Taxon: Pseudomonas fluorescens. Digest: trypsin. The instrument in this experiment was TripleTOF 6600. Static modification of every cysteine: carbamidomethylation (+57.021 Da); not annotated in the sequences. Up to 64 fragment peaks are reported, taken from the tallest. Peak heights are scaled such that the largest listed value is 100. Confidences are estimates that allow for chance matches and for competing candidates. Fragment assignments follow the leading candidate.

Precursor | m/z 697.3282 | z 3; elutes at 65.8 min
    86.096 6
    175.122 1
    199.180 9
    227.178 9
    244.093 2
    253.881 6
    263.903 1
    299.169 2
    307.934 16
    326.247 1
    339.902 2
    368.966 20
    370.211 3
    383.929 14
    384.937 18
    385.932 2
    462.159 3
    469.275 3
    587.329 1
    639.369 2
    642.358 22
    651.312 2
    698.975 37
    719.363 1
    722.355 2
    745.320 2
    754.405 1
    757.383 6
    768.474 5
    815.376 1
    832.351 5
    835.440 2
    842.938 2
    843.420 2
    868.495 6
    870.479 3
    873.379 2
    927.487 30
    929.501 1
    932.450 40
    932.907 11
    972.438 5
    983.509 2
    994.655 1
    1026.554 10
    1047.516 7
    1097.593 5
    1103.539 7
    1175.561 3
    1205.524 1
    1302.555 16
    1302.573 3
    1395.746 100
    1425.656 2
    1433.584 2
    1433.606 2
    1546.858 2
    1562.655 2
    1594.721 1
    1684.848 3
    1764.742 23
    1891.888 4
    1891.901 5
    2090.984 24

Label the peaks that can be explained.
| m/z | ion |
|---|---|
| 815.38 | y7 |
| 1205.52 | y10 |
| 1302.56 | y11 |
| 1433.58 | y12 |
| 1562.66 | y13 |
| 832.35 | y14^2 |
| 1764.74 | y15 |
| 227.18 | b2 |
| 326.25 | b3 |
| 972.44 | b17^2 |
| 639.37 | b6-18 |
| 199.18 | a2 |
| 86.10 | immonium L/I |

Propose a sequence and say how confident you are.
- LLVTTEMPTCEHNWSSGK [0.99]

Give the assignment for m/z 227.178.
That peak, m/z 227.178, is b2: the first 2 residues (LL), charge 1+.